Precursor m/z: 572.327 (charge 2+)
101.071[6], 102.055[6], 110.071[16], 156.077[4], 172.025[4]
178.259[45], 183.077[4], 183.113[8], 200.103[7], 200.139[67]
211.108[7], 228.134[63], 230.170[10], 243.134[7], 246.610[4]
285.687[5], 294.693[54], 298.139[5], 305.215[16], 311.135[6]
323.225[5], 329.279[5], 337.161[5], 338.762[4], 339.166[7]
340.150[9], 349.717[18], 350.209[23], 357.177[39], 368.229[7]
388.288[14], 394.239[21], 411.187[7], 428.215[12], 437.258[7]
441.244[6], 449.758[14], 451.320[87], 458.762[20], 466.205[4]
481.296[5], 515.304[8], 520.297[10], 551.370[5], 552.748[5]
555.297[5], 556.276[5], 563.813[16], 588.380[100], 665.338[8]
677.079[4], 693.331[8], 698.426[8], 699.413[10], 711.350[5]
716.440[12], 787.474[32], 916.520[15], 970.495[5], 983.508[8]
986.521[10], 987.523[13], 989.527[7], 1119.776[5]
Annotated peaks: 451.32 y1 +K(+304.21), 588.38 y2 +H, 716.44 y3 +Q, 787.47 y4 +A, 394.24 y4++, 916.52 y5 +E, 458.76 y5++, 515.30 y6++ +L, 228.13 b2 +NL, 357.18 b3 +E, 428.22 b4 +A, 556.28 b5 +Q, 693.33 b6 +H, 698.43 y3-H2O, 699.41 y3-NH3, 449.76 y5-H2O++, 211.11 b2-NH3, 339.17 b3-H2O, 340.15 b3-NH3, 411.19 b4-NH3, 200.14 a2, 665.34 a6, 563.81 precursor-NH3++, 200.10 internal AQ, 243.13 internal LE, 337.16 internal AQH, 466.21 internal EAQH, 101.07 imm. Q, 102.06 imm. E, 110.07 imm. H, 305.22 cleaved tag
Sequence: NLEAQHK(+304.21)
Chance of being right: 0.99
Not ruled out: -
Molecular formula: C43[13C]7H83N13[15N]2O15; Intensity explained: 66%; Cleavages seen: 6 of 6; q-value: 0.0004; Source protein: Septin-7 (Septin7, O55131); Neutral mass: 1142.639 Da; Stretches of unproven order: none

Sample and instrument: The specimen is from Mus musculus. Protease used: trypsin. Fragmentation by HCD; spectra measured on Orbitrap Fusion Lumos.